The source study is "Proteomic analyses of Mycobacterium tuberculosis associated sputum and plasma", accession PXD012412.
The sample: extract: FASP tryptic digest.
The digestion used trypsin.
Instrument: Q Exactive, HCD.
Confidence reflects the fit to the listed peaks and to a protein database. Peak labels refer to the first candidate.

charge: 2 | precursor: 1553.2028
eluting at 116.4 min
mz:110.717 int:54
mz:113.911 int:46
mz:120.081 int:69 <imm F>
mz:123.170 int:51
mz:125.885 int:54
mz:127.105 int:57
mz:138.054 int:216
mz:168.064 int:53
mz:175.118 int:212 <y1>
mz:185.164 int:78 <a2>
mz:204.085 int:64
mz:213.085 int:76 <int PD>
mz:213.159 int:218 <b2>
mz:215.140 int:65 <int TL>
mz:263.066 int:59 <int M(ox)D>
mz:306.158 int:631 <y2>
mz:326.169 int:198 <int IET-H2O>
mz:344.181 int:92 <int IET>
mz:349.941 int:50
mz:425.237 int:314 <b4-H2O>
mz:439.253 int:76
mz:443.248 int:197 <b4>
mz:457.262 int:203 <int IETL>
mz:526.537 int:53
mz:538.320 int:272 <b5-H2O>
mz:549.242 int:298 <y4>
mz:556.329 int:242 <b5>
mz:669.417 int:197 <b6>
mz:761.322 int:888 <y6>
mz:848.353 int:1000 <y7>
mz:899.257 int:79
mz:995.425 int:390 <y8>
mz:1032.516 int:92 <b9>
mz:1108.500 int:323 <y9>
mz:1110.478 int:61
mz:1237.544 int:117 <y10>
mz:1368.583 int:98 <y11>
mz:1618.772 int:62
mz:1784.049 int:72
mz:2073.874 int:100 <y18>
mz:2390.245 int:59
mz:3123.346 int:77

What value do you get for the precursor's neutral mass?
Computed: 3104.391 Da. Method: (m/z − 1.00728) × 2.

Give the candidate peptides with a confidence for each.
VIETLLM(ox)DTPSSYEAAMELFSPDQDMR (99%)

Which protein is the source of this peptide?
Uteroglobin (SCGB1A1, P11684, Homo sapiens), residues 30 to 56.

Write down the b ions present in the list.
b2, b4, b5, b6 and b9.